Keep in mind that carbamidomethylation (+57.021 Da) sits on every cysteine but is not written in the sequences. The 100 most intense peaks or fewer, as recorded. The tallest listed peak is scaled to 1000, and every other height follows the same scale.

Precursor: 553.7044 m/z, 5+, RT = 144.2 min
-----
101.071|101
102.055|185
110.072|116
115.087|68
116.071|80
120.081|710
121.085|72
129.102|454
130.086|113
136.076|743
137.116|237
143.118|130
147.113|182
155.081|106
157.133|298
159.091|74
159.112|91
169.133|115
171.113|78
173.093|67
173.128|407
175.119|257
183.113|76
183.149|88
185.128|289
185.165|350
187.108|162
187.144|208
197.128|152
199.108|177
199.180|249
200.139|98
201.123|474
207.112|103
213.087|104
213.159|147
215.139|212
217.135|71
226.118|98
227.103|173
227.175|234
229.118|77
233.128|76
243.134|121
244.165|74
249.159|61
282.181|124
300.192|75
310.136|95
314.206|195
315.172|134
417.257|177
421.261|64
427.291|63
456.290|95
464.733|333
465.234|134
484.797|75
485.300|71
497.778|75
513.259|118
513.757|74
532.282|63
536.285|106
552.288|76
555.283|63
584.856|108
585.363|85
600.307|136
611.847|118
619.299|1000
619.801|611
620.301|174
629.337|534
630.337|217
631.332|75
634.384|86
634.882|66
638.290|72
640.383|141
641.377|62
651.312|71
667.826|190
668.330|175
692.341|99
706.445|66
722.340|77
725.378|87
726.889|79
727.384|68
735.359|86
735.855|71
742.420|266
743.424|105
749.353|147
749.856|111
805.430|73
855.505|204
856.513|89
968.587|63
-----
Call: SLRQN(deam)GRDPPDPYVSLLLLPDKNR - 90%; SLRQ(deam)NGRDPPDPYVSLLLLPDKNR - 5%
Too few site-determining ions to place the modification firmly.
Modifications: deamidation on N5 | Calculated mass: 2763.4668 Da | Mass error: +6.8 ppm | Matched intensity: 49% | Cleavages seen: 15 of 23 | Protein: Extended synaptotagmin-1 (ESYT1, Q9BSJ8) | Measured neutral mass: 2763.486 Da | Order not shown by the fragments: S1-L2, R3-N5, G6-D8, P10-D11, S15-L16, K22-N23
What each peak is, taking the likeliest candidate: Q immonium = 101.07, Y immonium = 136.08, a2 = 173.13, y1 = 175.12, b2-H2O = 183.11, b2 = 201.12, int. VSL-H2O = 282.18, int. VSL = 300.19, int. SLL = 314.21, y5(2+) = 315.17, y3 = 417.26, int. SLLL = 427.29, b8(2+) = 464.73, b8(2+) isotope = 465.23, y8(2+) = 484.80, y8(2+) isotope = 485.30, b9(2+) = 513.26, b9(2+) isotope = 513.76, y4 = 532.28, y10(2+) = 584.86, y10(2+) isotope = 585.36, b5 = 600.31, b11(2+) = 619.30, b11(2+) isotope = 619.80, b11(2+) 2nd isotope = 620.30, y5 = 629.34, y5 isotope = 630.34, y11(2+) = 634.38, y11(2+) isotope = 634.88, b12(2+) = 667.83, b12(2+) isotope = 668.33, y6 = 742.42, y6 isotope = 743.42, b13(2+) = 749.35, b13(2+) isotope = 749.86, y7 = 855.51, y7 isotope = 856.51, y8 = 968.59

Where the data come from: The sample analysed here came from Homo sapiens. Conditions of this sample: material: breast tumour tissue (FFPE) spiked with super-SILAC mix. Digest: trypsin. Ion dissociation was performed by HCD.